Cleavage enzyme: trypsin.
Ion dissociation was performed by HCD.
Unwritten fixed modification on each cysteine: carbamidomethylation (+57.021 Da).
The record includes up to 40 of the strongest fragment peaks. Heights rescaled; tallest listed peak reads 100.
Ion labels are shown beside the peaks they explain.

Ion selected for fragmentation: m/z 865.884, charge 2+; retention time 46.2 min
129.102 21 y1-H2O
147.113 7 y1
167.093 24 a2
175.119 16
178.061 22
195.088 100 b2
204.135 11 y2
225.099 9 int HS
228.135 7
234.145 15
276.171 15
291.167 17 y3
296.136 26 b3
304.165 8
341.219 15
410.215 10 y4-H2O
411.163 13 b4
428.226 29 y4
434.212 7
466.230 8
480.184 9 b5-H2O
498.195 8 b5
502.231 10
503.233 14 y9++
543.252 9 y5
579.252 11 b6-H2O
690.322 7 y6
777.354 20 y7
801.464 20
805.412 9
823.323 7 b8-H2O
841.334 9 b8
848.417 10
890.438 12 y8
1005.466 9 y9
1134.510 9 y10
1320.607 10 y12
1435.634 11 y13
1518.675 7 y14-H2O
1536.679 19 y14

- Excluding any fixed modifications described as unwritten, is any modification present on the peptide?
  Yes. Mods: deamidation on Q7.

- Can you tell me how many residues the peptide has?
  It has 16 residues.

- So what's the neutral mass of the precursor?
  With 1.00728 as the proton mass, (m/z − 1.00728) × 2 = 1729.753 Da.

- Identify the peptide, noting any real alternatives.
  GHTDSVQ[Deamidated]DISFDHSGK, very strong

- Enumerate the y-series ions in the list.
  y1, y2, y3, y4, y5, y6, y7, y8, y9, y10, y12, y13 and y14.